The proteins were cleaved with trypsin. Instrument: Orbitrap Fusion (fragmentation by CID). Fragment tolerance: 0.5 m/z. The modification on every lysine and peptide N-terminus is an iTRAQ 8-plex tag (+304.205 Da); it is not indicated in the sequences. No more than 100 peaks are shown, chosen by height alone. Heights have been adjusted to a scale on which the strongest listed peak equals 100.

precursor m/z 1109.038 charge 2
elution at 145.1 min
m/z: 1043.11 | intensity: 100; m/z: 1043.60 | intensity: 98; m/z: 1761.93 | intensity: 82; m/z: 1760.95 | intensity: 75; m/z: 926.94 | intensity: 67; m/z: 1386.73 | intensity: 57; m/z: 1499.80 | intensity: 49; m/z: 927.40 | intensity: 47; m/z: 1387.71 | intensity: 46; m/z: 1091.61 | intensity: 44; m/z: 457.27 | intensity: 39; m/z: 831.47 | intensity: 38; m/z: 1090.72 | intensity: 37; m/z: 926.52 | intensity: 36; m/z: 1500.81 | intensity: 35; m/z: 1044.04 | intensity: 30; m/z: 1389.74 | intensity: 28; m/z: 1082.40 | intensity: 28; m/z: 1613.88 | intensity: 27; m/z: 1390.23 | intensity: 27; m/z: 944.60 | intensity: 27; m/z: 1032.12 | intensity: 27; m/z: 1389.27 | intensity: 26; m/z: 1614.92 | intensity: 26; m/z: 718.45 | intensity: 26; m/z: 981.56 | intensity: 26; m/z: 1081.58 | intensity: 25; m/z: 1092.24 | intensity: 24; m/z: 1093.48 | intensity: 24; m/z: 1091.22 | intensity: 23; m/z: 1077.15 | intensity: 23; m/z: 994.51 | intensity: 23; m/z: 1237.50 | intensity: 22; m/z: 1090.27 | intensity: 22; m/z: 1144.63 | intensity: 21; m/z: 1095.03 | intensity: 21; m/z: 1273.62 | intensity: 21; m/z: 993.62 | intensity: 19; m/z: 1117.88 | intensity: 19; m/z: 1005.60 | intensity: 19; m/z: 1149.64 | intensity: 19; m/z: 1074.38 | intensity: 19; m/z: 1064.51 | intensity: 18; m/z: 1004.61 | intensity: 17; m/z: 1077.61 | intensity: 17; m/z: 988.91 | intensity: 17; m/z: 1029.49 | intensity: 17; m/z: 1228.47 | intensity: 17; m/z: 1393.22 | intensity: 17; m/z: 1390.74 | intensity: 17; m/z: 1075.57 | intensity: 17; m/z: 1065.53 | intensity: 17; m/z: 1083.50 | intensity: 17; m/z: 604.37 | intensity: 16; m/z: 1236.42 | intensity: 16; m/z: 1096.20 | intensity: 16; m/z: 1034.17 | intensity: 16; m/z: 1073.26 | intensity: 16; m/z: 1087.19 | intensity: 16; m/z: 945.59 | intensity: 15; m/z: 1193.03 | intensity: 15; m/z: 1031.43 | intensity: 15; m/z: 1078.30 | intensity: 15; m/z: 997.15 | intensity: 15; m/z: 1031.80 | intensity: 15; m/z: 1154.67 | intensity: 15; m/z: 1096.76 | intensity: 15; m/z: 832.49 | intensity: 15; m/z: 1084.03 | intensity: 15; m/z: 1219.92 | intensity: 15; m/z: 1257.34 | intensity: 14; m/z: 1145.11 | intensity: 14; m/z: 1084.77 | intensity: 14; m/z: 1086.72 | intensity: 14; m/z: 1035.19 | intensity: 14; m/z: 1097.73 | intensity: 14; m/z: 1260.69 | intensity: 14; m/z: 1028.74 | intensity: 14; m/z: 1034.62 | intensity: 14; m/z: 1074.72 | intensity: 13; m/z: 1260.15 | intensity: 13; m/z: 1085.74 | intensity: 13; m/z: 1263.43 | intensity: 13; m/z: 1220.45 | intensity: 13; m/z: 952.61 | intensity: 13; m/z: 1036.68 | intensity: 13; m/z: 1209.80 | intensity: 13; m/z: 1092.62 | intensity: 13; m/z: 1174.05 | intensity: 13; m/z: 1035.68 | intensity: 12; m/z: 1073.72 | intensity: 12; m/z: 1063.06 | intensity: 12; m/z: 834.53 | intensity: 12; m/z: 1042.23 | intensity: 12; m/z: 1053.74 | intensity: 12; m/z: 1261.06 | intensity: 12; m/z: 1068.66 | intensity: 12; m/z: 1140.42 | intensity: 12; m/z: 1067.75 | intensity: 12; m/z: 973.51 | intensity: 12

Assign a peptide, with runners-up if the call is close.
DQQSAFYEILNM[+15.9949]PNLN
Match probability: 99%

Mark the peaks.
457.27: y4+
604.37: y5+
718.45: y6+
831.47: y7+
832.49: y7+ isotope
834.53: b5+
944.60: y8+
945.59: y8+ isotope
981.56: b6+
1073.72: y9+
1144.63: b7+
1273.62: b8+
1386.73: b9+
1387.71: b9+ isotope
1499.80: b10+
1500.81: b10+ isotope
1613.88: b11+
1614.92: b11+ isotope
1760.95: b12+
1761.93: b12+ isotope

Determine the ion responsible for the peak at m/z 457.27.
What appears at m/z 457.27 is y4+, namely the last 4 residues (PNLN), charge 1+.

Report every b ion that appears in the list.
b5, b6, b7, b8, b9, b10, b11 and b12.